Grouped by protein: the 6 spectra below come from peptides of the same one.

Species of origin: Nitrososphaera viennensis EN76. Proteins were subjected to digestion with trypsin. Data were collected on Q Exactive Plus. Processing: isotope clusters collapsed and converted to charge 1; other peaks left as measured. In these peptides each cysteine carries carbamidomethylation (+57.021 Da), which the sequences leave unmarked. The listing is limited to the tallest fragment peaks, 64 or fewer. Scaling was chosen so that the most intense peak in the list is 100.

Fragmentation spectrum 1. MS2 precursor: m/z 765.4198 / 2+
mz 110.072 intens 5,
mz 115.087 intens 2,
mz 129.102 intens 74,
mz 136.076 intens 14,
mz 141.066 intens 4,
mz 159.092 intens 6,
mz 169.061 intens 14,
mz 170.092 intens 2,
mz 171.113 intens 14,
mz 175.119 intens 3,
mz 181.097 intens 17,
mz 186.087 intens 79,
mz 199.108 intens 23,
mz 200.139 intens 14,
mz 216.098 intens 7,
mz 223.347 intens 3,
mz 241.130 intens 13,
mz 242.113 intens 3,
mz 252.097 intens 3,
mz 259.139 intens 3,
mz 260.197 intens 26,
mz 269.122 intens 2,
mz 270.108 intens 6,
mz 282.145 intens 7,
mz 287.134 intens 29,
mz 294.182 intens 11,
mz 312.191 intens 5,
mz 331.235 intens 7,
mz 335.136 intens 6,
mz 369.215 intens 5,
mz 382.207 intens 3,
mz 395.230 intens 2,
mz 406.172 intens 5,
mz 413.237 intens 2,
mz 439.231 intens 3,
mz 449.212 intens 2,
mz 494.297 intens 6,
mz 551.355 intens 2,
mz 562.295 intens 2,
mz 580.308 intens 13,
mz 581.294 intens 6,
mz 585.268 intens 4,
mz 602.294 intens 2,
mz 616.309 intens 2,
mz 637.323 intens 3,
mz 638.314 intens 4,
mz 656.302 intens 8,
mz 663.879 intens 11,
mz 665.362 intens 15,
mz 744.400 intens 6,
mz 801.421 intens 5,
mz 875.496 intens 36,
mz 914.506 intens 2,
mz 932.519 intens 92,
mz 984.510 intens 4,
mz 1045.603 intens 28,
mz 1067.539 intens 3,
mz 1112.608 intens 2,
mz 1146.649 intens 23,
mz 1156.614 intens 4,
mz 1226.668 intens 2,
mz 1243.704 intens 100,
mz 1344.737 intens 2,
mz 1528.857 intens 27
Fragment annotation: 260.197 (y2 +KL), 331.235 (y3 +A), 494.297 (y4 +Y), 665.362 (y6 +GN), 875.496 (y8 +PL), 932.519 (y9 +G), 1045.603 (y10 +L), 1146.649 (y11 +T), 1243.704 (y12 +P), 186.087 (b2 +AN), 287.134 (b3 +T), 1226.668 (y12-NH3), 663.879 (y13-H2O 2+), 169.061 (b2-NH3), 269.122 (b3-H2O), 270.108 (b3-NH3), 580.308 (b6-H2O), 581.294 (b6-NH3), 637.323 (b7-H2O), 638.314 (b7-NH3), 259.139 (a3), 171.113 (int. LG), 181.097 (int. TP-H2O), 199.108 (int. TP), 200.139 (int. AK), 216.098 (int. NT), 294.182 (int. PTL-H2O), 312.191 (int. PTL), 335.136 (int. GNY), 369.215 (int. PTLG), 382.207 (int. PLGN), 406.172 (int. GNYA), 413.237 (int. TPTL), 616.309 (int. PLGNYA), 136.076 (Imm-Y)
Best candidate: ANTPTLGPLGNYAKL [0.99]

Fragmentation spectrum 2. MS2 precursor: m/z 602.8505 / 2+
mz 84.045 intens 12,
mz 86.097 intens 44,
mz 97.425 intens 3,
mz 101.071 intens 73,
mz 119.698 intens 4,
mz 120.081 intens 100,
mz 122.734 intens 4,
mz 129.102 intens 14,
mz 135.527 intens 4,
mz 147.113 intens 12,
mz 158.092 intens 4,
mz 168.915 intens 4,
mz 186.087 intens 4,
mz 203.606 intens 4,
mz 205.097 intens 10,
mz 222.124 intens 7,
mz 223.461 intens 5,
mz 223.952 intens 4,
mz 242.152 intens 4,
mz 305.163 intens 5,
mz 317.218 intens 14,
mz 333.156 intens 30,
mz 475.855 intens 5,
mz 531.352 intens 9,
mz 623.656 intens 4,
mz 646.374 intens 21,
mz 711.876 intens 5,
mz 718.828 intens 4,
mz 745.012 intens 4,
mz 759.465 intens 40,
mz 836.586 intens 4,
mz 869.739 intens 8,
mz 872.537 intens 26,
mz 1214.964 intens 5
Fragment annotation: 147.113 (y1 +K), 317.218 (y3 +GI), 531.352 (y5 +TL), 646.374 (y6 +D), 759.465 (y7 +L), 872.537 (y8 +L), 205.097 (b2 +FG), 333.156 (b3 +Q), 129.102 (y1-H2O), 305.163 (a3), 158.092 (int. GQ-CO), 186.087 (int. GQ), 242.152 (int. QL), 84.045 (Imm-Q-NH3), 86.097 (Imm-L/I), 101.071 (Imm-Q), 120.081 (Imm-F)
Best candidate: FGQLLDTLGIK [0.99]

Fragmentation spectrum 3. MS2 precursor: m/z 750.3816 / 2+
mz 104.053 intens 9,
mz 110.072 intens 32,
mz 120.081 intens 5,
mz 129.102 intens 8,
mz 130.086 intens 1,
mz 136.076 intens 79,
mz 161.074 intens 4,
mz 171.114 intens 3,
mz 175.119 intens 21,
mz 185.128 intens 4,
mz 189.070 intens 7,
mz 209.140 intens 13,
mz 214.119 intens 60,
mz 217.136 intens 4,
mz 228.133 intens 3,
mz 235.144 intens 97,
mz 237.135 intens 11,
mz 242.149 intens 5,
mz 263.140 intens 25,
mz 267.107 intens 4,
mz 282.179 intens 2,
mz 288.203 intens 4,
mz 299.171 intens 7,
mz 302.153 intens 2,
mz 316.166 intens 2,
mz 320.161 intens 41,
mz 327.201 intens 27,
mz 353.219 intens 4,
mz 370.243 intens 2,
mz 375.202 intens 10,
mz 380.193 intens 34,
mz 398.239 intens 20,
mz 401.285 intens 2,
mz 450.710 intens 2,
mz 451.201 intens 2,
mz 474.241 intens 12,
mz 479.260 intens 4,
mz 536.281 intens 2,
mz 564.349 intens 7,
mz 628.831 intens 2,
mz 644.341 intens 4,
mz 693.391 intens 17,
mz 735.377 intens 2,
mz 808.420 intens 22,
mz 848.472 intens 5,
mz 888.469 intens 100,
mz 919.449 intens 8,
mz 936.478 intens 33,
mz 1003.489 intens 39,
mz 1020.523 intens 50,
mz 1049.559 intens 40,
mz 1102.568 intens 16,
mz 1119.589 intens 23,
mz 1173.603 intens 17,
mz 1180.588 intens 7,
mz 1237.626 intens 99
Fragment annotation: 175.119 (y1 +R), 288.203 (y2 +I), 401.285 (y3 +L), 564.349 (y4 +Y), 693.391 (y5 +E), 808.420 (y6 +D), 936.478 (y7 +Q), 1049.559 (y8 +L), 1237.626 (y10 +GM), 263.140 (b2 +YV), 320.161 (b3 +G), 451.201 (b4 +M), 919.449 (y7-NH3), 302.153 (b3-H2O), 235.144 (a2), 161.074 (int. GM-CO), 189.070 (int. GM), 242.149 (int. LQ), 104.053 (Imm-M), 136.076 (Imm-Y)
Best candidate: YVGMLQDEYLIR [0.99]

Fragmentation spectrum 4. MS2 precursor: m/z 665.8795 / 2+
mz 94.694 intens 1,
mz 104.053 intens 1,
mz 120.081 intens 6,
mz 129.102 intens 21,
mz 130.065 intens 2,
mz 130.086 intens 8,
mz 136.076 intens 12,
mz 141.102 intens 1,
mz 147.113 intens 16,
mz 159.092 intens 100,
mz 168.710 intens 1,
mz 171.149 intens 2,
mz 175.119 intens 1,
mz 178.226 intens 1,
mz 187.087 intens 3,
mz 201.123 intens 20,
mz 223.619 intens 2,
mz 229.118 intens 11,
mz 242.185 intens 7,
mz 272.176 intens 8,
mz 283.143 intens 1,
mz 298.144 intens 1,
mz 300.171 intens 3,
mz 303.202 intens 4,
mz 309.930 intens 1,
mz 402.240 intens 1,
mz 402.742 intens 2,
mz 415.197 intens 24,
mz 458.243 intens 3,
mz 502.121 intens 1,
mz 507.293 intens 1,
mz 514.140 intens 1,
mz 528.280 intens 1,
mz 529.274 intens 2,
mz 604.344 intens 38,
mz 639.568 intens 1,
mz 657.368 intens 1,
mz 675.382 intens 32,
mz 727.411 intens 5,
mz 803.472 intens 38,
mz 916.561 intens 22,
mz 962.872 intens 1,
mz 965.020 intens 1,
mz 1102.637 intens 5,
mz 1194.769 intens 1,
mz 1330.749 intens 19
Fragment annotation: 147.113 (y1 +K), 303.202 (y3 +GV), 507.293 (y5 +GF), 604.344 (y6 +P), 675.382 (y7 +A), 803.472 (y8 +K), 402.240 (y8 2+), 916.561 (y9 +L), 1102.637 (y10 +W), 229.118 (b2 +DL), 415.197 (b3 +W), 528.280 (b4 +L), 727.411 (b6 +KA), 129.102 (y1-H2O), 130.086 (y1-NH3), 201.123 (a2), 657.368 (precursor-NH3 2+), 1330.749 (precursor), 242.185 (int. LK), 272.176 (int. LW-CO), 300.171 (int. LW), 120.081 (Imm-F), 159.092 (Imm-W)
Best candidate: DLWLKAPGFGVK [0.99]

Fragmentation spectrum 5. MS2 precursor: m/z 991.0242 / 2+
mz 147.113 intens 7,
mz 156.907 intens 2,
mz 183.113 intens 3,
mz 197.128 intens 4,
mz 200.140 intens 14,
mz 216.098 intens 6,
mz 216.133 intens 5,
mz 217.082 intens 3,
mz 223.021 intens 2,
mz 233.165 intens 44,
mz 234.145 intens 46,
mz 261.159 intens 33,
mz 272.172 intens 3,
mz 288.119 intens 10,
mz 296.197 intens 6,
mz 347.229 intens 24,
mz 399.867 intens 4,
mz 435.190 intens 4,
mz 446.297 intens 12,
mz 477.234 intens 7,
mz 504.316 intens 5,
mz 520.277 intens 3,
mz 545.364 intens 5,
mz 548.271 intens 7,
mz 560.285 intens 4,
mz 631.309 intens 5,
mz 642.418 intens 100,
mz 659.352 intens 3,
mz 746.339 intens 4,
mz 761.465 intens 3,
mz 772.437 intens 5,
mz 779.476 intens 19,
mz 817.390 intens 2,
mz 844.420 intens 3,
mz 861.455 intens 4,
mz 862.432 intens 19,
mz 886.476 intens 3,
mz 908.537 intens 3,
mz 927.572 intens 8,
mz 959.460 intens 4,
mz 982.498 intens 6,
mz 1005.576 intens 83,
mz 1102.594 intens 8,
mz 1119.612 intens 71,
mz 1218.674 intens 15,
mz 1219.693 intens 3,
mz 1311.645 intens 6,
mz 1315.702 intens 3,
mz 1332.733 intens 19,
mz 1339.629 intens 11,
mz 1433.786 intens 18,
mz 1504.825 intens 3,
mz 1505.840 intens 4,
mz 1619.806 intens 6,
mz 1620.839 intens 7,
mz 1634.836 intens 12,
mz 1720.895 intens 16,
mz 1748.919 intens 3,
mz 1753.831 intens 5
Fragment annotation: 147.113 (y1 +K), 234.145 (y2 +S), 347.229 (y3 +I), 446.297 (y4 +V), 545.364 (y5 +V), 642.418 (y6 +P), 779.476 (y7 +H), 1005.576 (y9 +PE), 1119.612 (y10 +N), 1218.674 (y11 +V), 1332.733 (y12 +N), 1433.786 (y13 +T), 1504.825 (y14 +A), 1720.895 (y16 +TD), 261.159 (b2 +FL), 477.234 (b4 +TD), 548.271 (b5 +A), 862.432 (b8 +TNV), 1339.629 (b12), 1634.836 (b15 +PVV), 216.133 (y2-H2O), 761.465 (y7-H2O), 1102.594 (y10-NH3), 1315.702 (y12-NH3), 631.309 (b6-H2O), 746.339 (b7-NH3), 844.420 (b8-H2O), 959.460 (b9-NH3), 233.165 (a2), 520.277 (a5), 982.498 (precursor-NH3 2+), 197.128 (int. PV), 216.098 (int. TN), 217.082 (int. TD), 288.119 (int. TDA), 296.197 (int. PVV), 560.285 (int. PEHPV), 659.352 (int. PEHPVV), 1505.840 (y14 iso1)
Best candidate: FLTDATNVNPEHPVVISK [0.99]

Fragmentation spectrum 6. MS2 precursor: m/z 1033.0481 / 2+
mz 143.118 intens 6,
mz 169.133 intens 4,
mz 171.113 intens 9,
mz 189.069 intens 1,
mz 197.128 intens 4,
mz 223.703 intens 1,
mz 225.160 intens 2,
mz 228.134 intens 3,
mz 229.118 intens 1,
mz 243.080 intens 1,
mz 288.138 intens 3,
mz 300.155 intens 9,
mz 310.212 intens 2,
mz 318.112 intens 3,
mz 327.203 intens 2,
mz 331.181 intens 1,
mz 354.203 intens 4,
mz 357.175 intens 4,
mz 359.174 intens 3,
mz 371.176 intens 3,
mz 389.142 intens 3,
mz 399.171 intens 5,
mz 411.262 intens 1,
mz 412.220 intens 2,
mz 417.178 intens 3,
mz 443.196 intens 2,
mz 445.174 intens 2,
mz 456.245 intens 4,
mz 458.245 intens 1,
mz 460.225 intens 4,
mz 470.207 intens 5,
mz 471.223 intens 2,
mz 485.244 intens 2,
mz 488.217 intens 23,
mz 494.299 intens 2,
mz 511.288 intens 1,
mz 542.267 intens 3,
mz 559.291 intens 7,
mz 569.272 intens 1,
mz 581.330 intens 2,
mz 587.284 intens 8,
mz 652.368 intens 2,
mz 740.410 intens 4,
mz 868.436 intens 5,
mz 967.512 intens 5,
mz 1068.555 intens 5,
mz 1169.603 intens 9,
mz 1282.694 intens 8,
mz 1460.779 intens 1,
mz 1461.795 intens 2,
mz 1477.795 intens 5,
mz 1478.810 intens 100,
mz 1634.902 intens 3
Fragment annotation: 494.299 (y4), 581.330 (y5 +S), 652.368 (y6 +A), 868.436 (y8 +ES), 967.512 (y9 +V), 1068.555 (y10 +T), 1169.603 (y11 +T), 1282.694 (y12 +L), 1478.810 (y14 +PV), 1634.902 (y16 +GV), 171.113 (b2 +AV), 300.155 (b3 +E), 488.217 (b5 +MG), 587.284 (b6 +V), 1461.795 (y14-NH3), 470.207 (b5-H2O), 569.272 (b6-H2O), 143.118 (a2), 460.225 (a5), 559.291 (a6), 169.133 (int. VP-CO), 189.069 (int. MG), 197.128 (int. VP), 229.118 (int. VE), 288.138 (int. MGV), 310.212 (int. PVL), 318.112 (int. EMG), 411.262 (int. PVLT), 417.178 (int. VEMG)
Best candidate: AVEMGVPVLTTVESASSFIK [0.99]

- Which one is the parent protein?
  Carbamoyl phosphate synthase arginine-specific large chain (carB, A0A060HEI9).

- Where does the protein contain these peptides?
  FGQLLDTLGIK (617-627), FLTDATNVNPEHPVVISK (676-693), DLWLKAPGFGVK (819-830), YVGMLQDEYLIR (968-979), AVEMGVPVLTTVESASSFIK (982-1001), ANTPTLGPLGNYAKL (1008-1022).

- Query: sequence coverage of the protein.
  9% (88 of 1022 residues).